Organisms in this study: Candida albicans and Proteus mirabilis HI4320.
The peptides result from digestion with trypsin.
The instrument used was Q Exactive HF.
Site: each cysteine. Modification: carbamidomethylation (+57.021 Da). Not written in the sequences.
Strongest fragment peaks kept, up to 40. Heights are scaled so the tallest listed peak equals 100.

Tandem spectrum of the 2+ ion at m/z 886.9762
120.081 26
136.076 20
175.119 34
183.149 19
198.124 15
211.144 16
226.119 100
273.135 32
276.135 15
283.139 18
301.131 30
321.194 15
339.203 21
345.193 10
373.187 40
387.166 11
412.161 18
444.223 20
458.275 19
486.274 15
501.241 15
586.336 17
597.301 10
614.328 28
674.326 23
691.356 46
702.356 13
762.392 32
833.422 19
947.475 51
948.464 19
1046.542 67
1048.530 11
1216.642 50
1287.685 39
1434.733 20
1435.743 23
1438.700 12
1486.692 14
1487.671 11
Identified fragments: 226.119 is int PQ, 1046.542 is y10, 947.475 is y9, 1216.642 is y12, 691.356 is y6, 373.187 is int PQF, 1287.685 is y13, 175.119 is y1, 762.392 is y7, 614.328 is b6, 120.081 is imm F, 674.326 is y6-NH3, 1435.743 is y14 iso1, 339.203 is b3, 444.223 is int PQFA, 1434.733 is y14, 183.149 is a2, 833.422 is y8, 458.275 is a4, 283.139 is int APN, 586.336 is a6, 211.144 is b2, 276.135 is int QF, 198.124 is int PQ-CO, 321.194 is b3-H2O, 486.274 is b4, 597.301 is b6-NH3
First choice: LPQFAGIVNAAPNASFR [99%]
Elemental formula: C81H125N23O22; Theoretical neutral mass: 1771.9370 Da; Error: +0.5 ppm; From protein: NADH-quinone oxidoreductase (nuoG, B4EZC5); Residues: 683-699; Taxon: Proteus mirabilis